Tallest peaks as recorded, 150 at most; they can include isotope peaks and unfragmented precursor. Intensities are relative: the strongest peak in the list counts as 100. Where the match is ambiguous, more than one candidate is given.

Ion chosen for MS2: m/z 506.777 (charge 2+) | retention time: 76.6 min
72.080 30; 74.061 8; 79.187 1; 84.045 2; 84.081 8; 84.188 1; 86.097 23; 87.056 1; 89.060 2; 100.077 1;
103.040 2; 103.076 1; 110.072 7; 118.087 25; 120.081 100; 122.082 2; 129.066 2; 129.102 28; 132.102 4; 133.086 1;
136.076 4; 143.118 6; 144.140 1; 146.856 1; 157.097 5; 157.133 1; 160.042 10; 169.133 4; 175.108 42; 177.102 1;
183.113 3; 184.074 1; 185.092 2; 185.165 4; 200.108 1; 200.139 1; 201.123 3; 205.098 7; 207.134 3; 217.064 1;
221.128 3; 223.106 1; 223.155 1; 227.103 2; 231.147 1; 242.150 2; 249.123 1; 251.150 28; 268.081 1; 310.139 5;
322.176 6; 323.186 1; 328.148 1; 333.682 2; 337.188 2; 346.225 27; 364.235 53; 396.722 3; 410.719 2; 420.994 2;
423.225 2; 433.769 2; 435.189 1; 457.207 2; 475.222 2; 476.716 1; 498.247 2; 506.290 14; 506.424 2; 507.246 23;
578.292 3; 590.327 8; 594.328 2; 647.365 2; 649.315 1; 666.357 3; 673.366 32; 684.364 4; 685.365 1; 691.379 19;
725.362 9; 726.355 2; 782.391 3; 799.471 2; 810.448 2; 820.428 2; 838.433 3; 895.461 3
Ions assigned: 72.080 immonium V, 74.061 immonium T, 84.045 immonium E-H2O, 86.097 immonium L/I, 100.077 y1-H2O, 110.072 immonium H, 118.087 y1, 120.081 immonium F, 157.097 y2-H2O, 175.108 y2, 177.102 int(FG-CO), 205.098 int(FG), 221.128 int(TF-CO), 223.155 a2, 227.103 int(PE), 231.147 b4++, 249.123 int(TF), 251.150 b2, 310.139 int(PET-H2O), 322.176 y3, 328.148 int(PET), 337.188 b6-H2O++, 346.225 b3-H2O, 364.235 b3, 410.719 b7-H2O++, 423.225 y4, 435.189 int(ETFG), 475.222 int(PETF), 590.327 b5, 649.315 y6, 673.366 b6-H2O, 691.379 b6, 810.448 a7, 820.428 b7-H2O, 838.433 b7, 895.461 b8
Sequence: HLIPETFGV
Posterior probability: 99%
Competing matches: none in contention
Modifications: none | Bonds covered: 7 of 8 | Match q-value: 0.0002 | Residues the ladder does not order: H1-L2

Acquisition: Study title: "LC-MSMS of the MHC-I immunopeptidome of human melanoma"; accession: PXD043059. Origin (species): Homo sapiens. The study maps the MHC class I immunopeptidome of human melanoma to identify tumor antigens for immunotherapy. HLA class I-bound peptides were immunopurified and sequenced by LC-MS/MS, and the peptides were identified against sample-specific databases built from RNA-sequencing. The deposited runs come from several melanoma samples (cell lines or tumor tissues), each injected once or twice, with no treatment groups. Tissue or cell lysis in CHAPS buffer, MHC I immunoprecipitation with W6/32 antibody beads, acid elution, C18 stage-tip peptide isolation; nanoLC-MS/MS on Orbitrap (Q Exactive HF / HF-X), positive mode, data-dependent acquisition. Conditions of this sample: extract: MHC class I immunoprecipitated peptides. Digestion: none; peptides measured without protease treatment.